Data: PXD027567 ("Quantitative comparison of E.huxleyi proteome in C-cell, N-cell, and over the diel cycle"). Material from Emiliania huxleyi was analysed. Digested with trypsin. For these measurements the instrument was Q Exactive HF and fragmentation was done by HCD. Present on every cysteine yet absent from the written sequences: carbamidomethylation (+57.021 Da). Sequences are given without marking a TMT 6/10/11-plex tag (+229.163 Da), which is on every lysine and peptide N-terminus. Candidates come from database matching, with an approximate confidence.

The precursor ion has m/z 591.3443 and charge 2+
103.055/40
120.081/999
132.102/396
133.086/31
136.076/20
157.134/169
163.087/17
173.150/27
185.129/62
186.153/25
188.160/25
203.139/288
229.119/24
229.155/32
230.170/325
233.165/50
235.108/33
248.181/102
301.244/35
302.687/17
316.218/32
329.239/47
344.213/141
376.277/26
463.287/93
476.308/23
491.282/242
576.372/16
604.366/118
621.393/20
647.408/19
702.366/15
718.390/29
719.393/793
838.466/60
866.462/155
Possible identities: {"NFLDFIAL": 0.99}
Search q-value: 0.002; Order not shown by the fragments: none
Fragment ions:
120.081 immonium F
132.102 y1
185.129 y2-H2O
203.139 y2
229.119 int LD
230.170 intact tag
344.213 b1
463.287 y4
491.282 b2
576.372 a3
604.366 b3
702.366 b4-NH3
719.393 b4
838.466 y7
866.462 b5